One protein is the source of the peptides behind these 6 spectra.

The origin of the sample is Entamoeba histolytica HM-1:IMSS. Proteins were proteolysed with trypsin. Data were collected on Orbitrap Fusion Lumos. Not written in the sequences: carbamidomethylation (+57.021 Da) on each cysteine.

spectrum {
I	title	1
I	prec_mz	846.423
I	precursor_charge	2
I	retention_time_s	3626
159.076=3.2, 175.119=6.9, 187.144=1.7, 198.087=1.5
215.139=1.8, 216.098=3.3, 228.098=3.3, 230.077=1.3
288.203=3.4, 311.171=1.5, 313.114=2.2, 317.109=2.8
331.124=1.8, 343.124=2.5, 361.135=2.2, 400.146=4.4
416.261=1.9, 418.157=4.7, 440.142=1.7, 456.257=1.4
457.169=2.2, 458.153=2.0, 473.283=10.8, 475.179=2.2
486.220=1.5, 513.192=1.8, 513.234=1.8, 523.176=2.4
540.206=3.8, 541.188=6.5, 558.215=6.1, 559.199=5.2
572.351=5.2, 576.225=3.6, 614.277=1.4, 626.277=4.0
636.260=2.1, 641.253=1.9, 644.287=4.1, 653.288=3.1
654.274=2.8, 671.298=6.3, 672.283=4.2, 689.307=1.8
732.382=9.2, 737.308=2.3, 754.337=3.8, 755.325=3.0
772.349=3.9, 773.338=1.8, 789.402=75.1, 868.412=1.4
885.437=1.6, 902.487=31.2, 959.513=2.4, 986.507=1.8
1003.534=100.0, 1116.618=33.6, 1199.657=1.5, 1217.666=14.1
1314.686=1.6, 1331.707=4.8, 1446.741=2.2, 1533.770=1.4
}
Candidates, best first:
#1 GTSDNTITIGCVGQLR	0.99
Explained peaks:
| m/z | ion |
|---|---|
| 175.119 | y1 |
| 288.203 | y2 |
| 416.261 | y3 |
| 473.283 | y4 |
| 572.351 | y5 |
| 732.382 | y6 |
| 789.402 | y7 |
| 902.487 | y8 |
| 1003.534 | y9 |
| 1116.618 | y10 |
| 1217.666 | y11 |
| 1331.707 | y12 |
| 1446.741 | y13 |
| 1533.770 | y14 |
| 159.076 | b2 |
| 361.135 | b4 |
| 475.179 | b5 |
| 576.225 | b6 |
| 689.307 | b7 |
| 456.257 | y4-NH3 |
| 986.507 | y9-NH3 |
| 1199.657 | y11-H2O |
| 1314.686 | y12-NH3 |
| 228.098 | b3-H2O |
| 343.124 | b4-H2O |
| 457.169 | b5-H2O |
| 458.153 | b5-NH3 |
| 558.215 | b6-H2O |
| 559.199 | b6-NH3 |
| 671.298 | b7-H2O |
| 672.283 | b7-NH3 |
| 772.349 | b8-H2O |
| 885.437 | b9-H2O |
| 187.144 | int(TI-CO) |
| 198.087 | int(NT-H2O) |
| 215.139 | int(TI) |
| 216.098 | int(NT) |
| 230.077 | int(DN) |
| 313.114 | int(DNT-H2O) |
| 317.109 | int(SDN) |
| 331.124 | int(DNT) |
| 418.157 | int(TSDN) |

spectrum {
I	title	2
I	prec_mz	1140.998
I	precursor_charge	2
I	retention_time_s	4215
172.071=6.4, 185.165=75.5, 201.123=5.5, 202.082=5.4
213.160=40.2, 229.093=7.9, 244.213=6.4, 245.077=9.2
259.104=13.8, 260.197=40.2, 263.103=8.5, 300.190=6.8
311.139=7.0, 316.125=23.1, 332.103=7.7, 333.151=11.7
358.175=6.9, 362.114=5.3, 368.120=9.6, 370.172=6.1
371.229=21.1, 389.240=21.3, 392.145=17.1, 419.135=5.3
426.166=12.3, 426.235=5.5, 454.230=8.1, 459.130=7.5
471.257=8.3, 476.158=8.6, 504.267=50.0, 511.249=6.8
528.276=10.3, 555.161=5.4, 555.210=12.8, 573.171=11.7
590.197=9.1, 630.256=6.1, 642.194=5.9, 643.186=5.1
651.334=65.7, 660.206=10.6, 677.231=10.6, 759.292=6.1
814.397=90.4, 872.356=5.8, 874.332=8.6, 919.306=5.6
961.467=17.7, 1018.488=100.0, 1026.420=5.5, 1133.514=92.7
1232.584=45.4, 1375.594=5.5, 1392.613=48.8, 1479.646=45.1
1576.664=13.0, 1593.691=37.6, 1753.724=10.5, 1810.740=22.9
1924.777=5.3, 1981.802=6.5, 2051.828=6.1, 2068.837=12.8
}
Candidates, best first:
#1 VISGNGCNSCVDGFYFDEIK	0.99
Explained peaks:
| m/z | ion |
|---|---|
| 260.197 | y2 |
| 389.240 | y3 |
| 504.267 | y4 |
| 651.334 | y5 |
| 814.397 | y6 |
| 961.467 | y7 |
| 1018.488 | y8 |
| 1133.514 | y9 |
| 1232.584 | y10 |
| 1392.613 | y11 |
| 1479.646 | y12 |
| 1593.691 | y13 |
| 1753.724 | y14 |
| 1810.740 | y15 |
| 1924.777 | y16 |
| 1981.802 | y17 |
| 2068.837 | y18 |
| 213.160 | b2 |
| 300.190 | b3 |
| 471.257 | b5 |
| 528.276 | b6 |
| 371.229 | y3-H2O |
| 1375.594 | y11-NH3 |
| 1576.664 | y13-NH3 |
| 454.230 | b5-NH3 |
| 511.249 | b6-NH3 |
| 872.356 | b9-NH3 |
| 185.165 | a2 |
| 172.071 | int(GN) |
| 201.123 | int(IS) |
| 202.082 | int(NS) |
| 229.093 | int(GNG) |
| 245.077 | int(DE) |
| 259.104 | int(SGN) |
| 263.103 | int(FD) |
| 311.139 | int(FY) |
| 316.125 | int(SGNG) |
| 332.103 | int(NGC) |
| 362.114 | int(CNS) |
| 392.145 | int(FDE) |
| 419.135 | int(GCNS) |
| 426.166 | int(YFD) |
| 555.210 | int(YFDE) |

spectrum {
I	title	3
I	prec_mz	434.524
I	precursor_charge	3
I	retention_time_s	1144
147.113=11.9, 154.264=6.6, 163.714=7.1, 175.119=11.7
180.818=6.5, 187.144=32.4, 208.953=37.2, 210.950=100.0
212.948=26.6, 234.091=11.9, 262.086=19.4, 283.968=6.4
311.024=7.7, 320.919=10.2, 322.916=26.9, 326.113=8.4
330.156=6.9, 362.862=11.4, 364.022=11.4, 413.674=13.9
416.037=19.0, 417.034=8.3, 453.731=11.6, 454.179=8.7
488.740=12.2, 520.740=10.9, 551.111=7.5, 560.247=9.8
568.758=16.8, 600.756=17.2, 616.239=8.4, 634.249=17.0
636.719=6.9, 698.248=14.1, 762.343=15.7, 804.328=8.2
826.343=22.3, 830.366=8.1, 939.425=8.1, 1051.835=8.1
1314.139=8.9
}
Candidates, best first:
#1 TCTLKEDM(+15.99)CK	0.99
Explained peaks:
| m/z | ion |
|---|---|
| 147.113 | y1 |
| 454.179 | y3 |
| 698.248 | y5 |
| 826.343 | y6 |
| 413.674 | y6(2+) |
| 939.425 | y7 |
| 520.740 | y8(2+) |
| 600.756 | y9(2+) |
| 262.086 | b2 |
| 634.249 | y5-CH4SO |
| 762.343 | y6-CH4SO |
| 488.740 | y8-CH4SO(2+) |
| 568.758 | y9-CH4SO(2+) |
| 830.366 | b7-H2O |
| 234.091 | a2 |

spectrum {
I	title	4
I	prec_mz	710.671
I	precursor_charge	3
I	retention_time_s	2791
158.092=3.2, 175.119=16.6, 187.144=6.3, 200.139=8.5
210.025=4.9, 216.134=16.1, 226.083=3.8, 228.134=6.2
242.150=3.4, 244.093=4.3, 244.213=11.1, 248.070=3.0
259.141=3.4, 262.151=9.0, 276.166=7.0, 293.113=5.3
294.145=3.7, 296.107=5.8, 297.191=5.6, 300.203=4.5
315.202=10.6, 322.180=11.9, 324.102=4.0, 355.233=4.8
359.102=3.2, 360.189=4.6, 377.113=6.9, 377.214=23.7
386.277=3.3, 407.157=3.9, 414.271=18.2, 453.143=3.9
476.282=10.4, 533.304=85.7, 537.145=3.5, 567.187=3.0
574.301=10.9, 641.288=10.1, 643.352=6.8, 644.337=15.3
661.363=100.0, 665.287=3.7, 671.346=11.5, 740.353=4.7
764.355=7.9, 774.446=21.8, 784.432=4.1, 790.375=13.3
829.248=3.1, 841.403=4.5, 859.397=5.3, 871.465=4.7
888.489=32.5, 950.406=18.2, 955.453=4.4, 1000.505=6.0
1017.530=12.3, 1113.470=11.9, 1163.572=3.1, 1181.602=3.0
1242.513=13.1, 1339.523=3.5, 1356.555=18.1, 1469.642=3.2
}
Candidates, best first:
#1 SKVVCSECYENIQGVTTR	0.99
Explained peaks:
| m/z | ion |
|---|---|
| 175.119 | y1 |
| 276.166 | y2 |
| 377.214 | y3 |
| 476.282 | y4 |
| 533.304 | y5 |
| 661.363 | y6 |
| 774.446 | y7 |
| 888.489 | y8 |
| 1017.530 | y9 |
| 216.134 | b2 |
| 315.202 | b3 |
| 414.271 | b4 |
| 574.301 | b5 |
| 790.375 | b7 |
| 950.406 | b8 |
| 1113.470 | b9 |
| 1242.513 | b10 |
| 1356.555 | b11 |
| 1469.642 | b12 |
| 158.092 | y1-NH3 |
| 259.141 | y2-NH3 |
| 360.189 | y3-NH3 |
| 643.352 | y6-H2O |
| 644.337 | y6-NH3 |
| 322.180 | y6-H2O(2+) |
| 871.465 | y8-NH3 |
| 1000.505 | y9-NH3 |
| 1163.572 | y10-NH3 |
| 297.191 | b3-H2O |
| 1339.523 | b11-NH3 |
| 386.277 | a4 |
| 200.139 | int(NI-CO) |
| 226.083 | int(EN-H2O) |
| 228.134 | int(NI) |
| 242.150 | int(IQ) |
| 244.093 | int(EN) |
| 248.070 | int(CS) |
| 293.113 | int(YE) |
| 296.107 | int(CY-CO) |
| 324.102 | int(CY) |
| 359.102 | int(CSE-H2O) |
| 377.113 | int(CSE) |
| 407.157 | int(YEN) |
| 453.143 | int(ECY) |
| 537.145 | int(CSEC) |
| 567.187 | int(CYEN) |

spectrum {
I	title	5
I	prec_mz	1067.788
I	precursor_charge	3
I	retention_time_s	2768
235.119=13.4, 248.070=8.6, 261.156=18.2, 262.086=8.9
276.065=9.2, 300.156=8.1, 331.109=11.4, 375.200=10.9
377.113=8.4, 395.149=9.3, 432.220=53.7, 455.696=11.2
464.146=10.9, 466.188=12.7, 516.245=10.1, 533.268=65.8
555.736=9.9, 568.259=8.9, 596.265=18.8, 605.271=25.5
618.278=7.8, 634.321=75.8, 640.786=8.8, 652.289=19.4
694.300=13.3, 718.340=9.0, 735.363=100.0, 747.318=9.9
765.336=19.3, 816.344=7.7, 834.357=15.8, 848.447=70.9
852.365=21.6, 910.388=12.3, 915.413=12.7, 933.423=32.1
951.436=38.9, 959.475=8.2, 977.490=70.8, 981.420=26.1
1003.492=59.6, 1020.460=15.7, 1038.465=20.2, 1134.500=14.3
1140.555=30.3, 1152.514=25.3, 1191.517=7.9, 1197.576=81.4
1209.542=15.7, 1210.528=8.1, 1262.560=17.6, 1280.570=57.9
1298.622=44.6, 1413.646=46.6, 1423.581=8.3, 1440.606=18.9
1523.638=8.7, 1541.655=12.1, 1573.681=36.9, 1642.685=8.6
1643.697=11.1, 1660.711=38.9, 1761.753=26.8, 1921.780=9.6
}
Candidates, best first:
#1 EAVPHCASVSNGACTSCDTGYELTTTGNNK	0.99
Explained peaks:
| m/z | ion |
|---|---|
| 261.156 | y2 |
| 375.200 | y3 |
| 432.220 | y4 |
| 533.268 | y5 |
| 634.321 | y6 |
| 735.363 | y7 |
| 848.447 | y8 |
| 977.490 | y9 |
| 1140.555 | y10 |
| 1197.576 | y11 |
| 1298.622 | y12 |
| 1413.646 | y13 |
| 1573.681 | y14 |
| 1660.711 | y15 |
| 1761.753 | y16 |
| 1921.780 | y17 |
| 300.156 | b3 |
| 694.300 | b6 |
| 765.336 | b7 |
| 852.365 | b8 |
| 951.436 | b9 |
| 1038.465 | b10 |
| 1152.514 | b11 |
| 1209.542 | b12 |
| 605.271 | b12(2+) |
| 1280.570 | b13 |
| 640.786 | b13(2+) |
| 1440.606 | b14 |
| 1541.655 | b15 |
| 516.245 | y5-NH3 |
| 718.340 | y7-NH3 |
| 959.475 | y9-H2O |
| 1643.697 | y15-NH3 |
| 747.318 | b7-H2O |
| 834.357 | b8-H2O |
| 933.423 | b9-H2O |
| 1020.460 | b10-H2O |
| 1134.500 | b11-H2O |
| 1191.517 | b12-H2O |
| 596.265 | b12-H2O(2+) |
| 1262.560 | b13-H2O |
| 1423.581 | b14-NH3 |
| 1523.638 | b15-H2O |
| 235.119 | int(PH) |
| 248.070 | int(SC) |
| 262.086 | int(CT) |
| 276.065 | int(CD) |
| 377.113 | int(CDT) |
| 395.149 | int(PHC) |
| 464.146 | int(TSCD) |
| 466.188 | int(PHCA) |
| 652.289 | int(PHCASV) |

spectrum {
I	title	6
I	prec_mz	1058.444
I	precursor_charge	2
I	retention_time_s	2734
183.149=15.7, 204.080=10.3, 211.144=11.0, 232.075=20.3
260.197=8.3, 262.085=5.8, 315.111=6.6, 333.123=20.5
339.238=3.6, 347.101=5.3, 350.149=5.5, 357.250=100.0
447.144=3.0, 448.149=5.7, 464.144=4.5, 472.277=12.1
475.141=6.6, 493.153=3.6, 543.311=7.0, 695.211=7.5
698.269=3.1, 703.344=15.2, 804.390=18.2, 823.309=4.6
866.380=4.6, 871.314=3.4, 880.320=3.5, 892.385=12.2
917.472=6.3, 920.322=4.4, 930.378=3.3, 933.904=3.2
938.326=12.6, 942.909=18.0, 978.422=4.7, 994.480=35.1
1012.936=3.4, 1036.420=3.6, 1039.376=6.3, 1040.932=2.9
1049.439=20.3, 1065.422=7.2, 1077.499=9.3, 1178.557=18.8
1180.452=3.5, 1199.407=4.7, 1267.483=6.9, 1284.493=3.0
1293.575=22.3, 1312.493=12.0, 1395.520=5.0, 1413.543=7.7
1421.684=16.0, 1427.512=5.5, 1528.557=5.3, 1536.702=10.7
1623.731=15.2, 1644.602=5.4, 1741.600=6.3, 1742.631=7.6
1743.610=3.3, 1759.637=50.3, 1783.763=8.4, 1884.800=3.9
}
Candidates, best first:
#1 CATCSDKDTCLTCADPLK	0.99
Explained peaks:
| m/z | ion |
|---|---|
| 260.197 | y2 |
| 357.250 | y3 |
| 472.277 | y4 |
| 543.311 | y5 |
| 703.344 | y6 |
| 804.390 | y7 |
| 917.472 | y8 |
| 1077.499 | y9 |
| 1178.557 | y10 |
| 1293.575 | y11 |
| 1421.684 | y12 |
| 1536.702 | y13 |
| 1623.731 | y14 |
| 1783.763 | y15 |
| 892.385 | y15(2+) |
| 1884.800 | y16 |
| 942.909 | y16(2+) |
| 978.422 | y17(2+) |
| 232.075 | b2 |
| 333.123 | b3 |
| 493.153 | b4 |
| 695.211 | b6 |
| 823.309 | b7 |
| 938.326 | b8 |
| 1039.376 | b9 |
| 1199.407 | b10 |
| 1312.493 | b11 |
| 1413.543 | b12 |
| 1644.602 | b14 |
| 1759.637 | b15 |
| 880.320 | b15(2+) |
| 339.238 | y3-H2O |
| 933.904 | y16-H2O(2+) |
| 315.111 | b3-H2O |
| 475.141 | b4-H2O |
| 920.322 | b8-H2O |
| 1395.520 | b12-H2O |
| 698.269 | b12-H2O(2+) |
| 1742.631 | b15-NH3 |
| 871.314 | b15-H2O(2+) |
| 204.080 | a2 |
| 1284.493 | a11 |
| 1049.439 | parent-H2O(2+) |
| 183.149 | int(PL-CO) |
| 211.144 | int(PL) |
| 262.085 | int(TC) |
| 347.101 | int(CAD) |
| 448.149 | int(TCAD) |
| 464.144 | int(TCSD) |

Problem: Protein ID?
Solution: EGF-like domain-containing protein (EHI_006980, A0A8U0WPN4).

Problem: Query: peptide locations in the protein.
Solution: EAVPHCASVSNGACTSCDTGYELTTTGNNK (28-57), TCTLKEDMCK (58-67), GTSDNTITIGCVGQLR (468-483), SKVVCSECYENIQGVTTR (571-588), CATCSDKDTCLTCADPLK (845-862), VISGNGCNSCVDGFYFDEIK (907-926).

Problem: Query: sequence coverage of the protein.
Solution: Residues covered: 112; residues in the protein: 1101; coverage: 10%.